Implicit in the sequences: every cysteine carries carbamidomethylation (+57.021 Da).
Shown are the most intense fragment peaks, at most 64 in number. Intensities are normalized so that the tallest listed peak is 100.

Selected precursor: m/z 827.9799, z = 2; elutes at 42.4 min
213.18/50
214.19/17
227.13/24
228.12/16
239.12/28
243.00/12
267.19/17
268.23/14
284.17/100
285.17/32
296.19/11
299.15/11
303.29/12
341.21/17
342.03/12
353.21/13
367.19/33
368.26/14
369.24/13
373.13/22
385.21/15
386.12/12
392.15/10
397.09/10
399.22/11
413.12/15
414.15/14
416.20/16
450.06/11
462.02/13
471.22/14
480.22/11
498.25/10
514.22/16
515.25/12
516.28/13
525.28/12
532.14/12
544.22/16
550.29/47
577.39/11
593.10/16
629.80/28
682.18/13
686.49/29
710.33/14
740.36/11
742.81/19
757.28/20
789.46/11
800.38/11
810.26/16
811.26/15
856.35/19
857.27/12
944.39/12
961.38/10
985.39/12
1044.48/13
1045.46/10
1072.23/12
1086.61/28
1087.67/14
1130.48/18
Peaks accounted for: 303.29: y2, 416.20: y3, 757.28: y6, 856.35: y7, 985.39: y8, 1086.61: y9, 629.80: y11²⁺, 686.49: y12²⁺, 742.81: y13²⁺, 284.17: b3, 397.09: b4, 399.22: y3-NH3, 498.25: y4-NH3, 740.36: y6-NH3, 857.27: y7 M+1, 1087.67: y9 M+1
Potential peptides: {"GIILGDTEVNQVLRK": "99%"}
Molecular formula: C72H127N21O23; Calculated mass: 1653.9414 Da; Bond coverage: 9 of 14; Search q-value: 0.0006; Source protein: Uncharacterized protein YwfO (ywfO, P39651); Protein positions: 126-140; Species: Bacillus subtilis

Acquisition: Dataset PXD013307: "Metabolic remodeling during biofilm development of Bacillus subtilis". Organism: Bacillus subtilis subsp. subtilis NCIB 3610 = ATCC 6051 = DSM 10. Conditions of this sample: strain: NCIB 3610; material: pellicle biofilm cells; time: 32 h. The enzyme used for digestion was trypsin. Fragmentation used: HCD. Low-resolution MS/MS; allow 0.5 m/z on fragment masses.